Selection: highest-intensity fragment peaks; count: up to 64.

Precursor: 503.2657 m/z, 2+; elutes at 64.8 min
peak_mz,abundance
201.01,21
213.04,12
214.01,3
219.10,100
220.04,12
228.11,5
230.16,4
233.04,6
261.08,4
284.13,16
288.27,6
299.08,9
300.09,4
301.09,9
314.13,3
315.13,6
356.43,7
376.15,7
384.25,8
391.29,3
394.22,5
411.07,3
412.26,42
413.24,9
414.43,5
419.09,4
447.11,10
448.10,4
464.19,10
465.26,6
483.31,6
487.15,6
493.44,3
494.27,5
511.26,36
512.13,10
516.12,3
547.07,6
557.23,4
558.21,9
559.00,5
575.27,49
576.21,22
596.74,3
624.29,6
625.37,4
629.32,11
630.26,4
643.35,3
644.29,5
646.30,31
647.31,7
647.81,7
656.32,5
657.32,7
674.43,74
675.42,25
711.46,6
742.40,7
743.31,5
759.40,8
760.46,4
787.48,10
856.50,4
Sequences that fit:
  YPDAQVISL, high, 99%
Mods: none | Theoretical neutral mass: 1004.5179 Da | Error: -1.0 ppm | Intensity explained: 48% | Taxon: Arabidopsis thaliana | Measured neutral mass: 1004.517 Da | Cleavage: one end was not made by the enzyme | Residues the ladder does not order: Y1-P2, S8-L9
Explained peaks: 219.10 [y2] | 674.43 [b6] | 575.27 [b5] | 675.42 [b6 iso1] | 576.21 [b5 iso1] | 201.01 [y2-H2O] | 447.11 [b4] | 787.48 [b7] | 558.21 [b5-NH3] | 376.15 [b3] | 657.32 [b6-NH3] | 233.04 [a2] | 656.32 [b6-H2O] | 557.23 [b5-H2O] | 261.08 [b2] | 856.50 [b8-H2O]

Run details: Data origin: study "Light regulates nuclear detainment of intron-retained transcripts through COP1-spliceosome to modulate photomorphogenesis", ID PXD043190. The sample was sourced from Arabidopsis thaliana. Experimental condition: genotype: DCS5 overexpression (YFP tag); treatment: immunoprecipitation bait DCS5 (YFP tag). Protease for the digest: trypsin. Spectra from Orbitrap Fusion, fragmentation method HCD. The fragment scans are low resolution (about ±0.5 m/z).